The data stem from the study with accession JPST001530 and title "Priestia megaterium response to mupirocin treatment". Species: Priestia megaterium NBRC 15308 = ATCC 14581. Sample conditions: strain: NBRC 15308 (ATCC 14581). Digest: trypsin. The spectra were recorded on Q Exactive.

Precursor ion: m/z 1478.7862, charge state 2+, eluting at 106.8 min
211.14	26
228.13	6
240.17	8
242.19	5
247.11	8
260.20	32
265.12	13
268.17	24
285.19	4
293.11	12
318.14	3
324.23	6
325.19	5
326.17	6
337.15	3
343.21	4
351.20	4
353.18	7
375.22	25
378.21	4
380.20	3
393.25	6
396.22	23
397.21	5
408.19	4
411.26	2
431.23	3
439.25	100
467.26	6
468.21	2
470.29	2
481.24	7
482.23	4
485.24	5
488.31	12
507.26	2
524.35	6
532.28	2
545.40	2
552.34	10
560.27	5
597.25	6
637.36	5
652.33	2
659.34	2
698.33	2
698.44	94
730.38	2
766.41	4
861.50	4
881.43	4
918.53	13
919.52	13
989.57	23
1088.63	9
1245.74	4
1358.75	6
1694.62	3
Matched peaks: {"y2+ +IK": 260.20, "y3+ +D": 375.22, "y4+ +I": 488.31, "y6+ +PL": 698.44, "y8+ +GY": 918.53, "y9+ +A": 989.57, "y10+ +V": 1088.63, "b2+ +EY": 293.11, "y2-H2O+": 242.19, "y4-H2O+": 470.29, "b4-H2O+": 485.24, "a2+": 265.12, "IP internal": 211.14, "VQ internal": 228.13, "PAV internal": 268.17, "GYP internal": 318.14, "PLI internal": 324.23, "PAVQ internal": 396.22, "GYPL internal": 431.23, "PLID internal": 439.25, "PAVQA internal": 467.26, "PLIDI internal": 552.34}
Sequence: EYIPAVQAGLEDALQNGVVAGYPLIDIK (confidence 0.90)
Modifications: none
Monoisotopic mass: 2955.5593 Da
Mass error: -0.5 ppm
Cleavages seen: 8 of 27
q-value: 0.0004
Protein match: Elongation factor G (fusA, A0A0B6ALB8)
Organism: Priestia megaterium
Measured neutral mass: 2955.558 Da